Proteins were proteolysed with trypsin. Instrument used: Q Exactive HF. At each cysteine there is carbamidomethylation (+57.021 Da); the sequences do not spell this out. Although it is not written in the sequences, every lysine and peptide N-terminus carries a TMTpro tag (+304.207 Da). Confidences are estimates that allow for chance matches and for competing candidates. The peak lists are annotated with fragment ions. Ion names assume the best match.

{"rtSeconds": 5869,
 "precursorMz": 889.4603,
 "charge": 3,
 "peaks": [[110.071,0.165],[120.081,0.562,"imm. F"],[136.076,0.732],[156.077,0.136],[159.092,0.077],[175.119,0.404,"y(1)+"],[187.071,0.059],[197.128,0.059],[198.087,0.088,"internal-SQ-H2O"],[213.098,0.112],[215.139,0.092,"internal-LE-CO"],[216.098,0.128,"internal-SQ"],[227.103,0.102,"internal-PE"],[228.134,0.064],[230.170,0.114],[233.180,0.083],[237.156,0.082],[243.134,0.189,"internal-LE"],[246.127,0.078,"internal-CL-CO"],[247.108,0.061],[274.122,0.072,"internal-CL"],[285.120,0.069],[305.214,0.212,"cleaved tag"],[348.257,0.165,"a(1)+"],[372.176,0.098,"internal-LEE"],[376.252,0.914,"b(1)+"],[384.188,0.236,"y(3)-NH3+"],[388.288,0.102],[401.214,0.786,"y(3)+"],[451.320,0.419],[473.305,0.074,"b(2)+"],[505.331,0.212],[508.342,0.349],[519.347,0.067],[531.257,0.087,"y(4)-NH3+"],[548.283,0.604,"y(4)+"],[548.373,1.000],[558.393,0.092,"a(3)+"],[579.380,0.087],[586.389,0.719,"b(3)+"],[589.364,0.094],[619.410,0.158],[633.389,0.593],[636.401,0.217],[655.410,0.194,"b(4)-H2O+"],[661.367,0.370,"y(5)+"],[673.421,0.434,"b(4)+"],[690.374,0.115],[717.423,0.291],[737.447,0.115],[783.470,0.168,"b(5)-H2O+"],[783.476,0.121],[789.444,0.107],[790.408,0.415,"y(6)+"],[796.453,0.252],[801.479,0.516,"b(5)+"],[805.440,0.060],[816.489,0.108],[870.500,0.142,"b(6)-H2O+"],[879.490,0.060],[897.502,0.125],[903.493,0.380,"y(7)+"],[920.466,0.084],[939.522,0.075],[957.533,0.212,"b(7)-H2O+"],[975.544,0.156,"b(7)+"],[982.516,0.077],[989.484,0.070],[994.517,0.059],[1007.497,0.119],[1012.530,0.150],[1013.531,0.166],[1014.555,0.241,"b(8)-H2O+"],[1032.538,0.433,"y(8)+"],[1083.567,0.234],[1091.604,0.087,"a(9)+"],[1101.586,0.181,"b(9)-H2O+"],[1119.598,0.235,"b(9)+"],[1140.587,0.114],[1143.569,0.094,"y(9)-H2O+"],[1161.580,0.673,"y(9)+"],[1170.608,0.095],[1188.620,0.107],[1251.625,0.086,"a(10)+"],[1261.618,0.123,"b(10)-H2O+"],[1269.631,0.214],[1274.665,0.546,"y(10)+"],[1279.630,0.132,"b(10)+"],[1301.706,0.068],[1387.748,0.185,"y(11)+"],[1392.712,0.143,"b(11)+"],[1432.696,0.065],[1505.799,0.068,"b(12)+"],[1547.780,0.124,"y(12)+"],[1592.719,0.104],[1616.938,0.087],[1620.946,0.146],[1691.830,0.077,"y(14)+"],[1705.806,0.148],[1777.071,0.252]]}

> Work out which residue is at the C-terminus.
R = arginine.

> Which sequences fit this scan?
APLSQSSGSCLLEEIELFPER
Chance of being right: 99%
Next best: none

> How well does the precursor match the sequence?
Computed m/z 889.4604, giving -0.1 ppm error.

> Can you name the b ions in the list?
b1, b2, b3, b4, b5, b7, b9, b10, b11 and b12.

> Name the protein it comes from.
Semaphorin-5A (Sema5a, D3ZTD8), residues 434 to 454.

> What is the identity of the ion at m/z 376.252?
The annotation at m/z 376.252 is b(1)+, which stands for the first residue (A), charge 1+.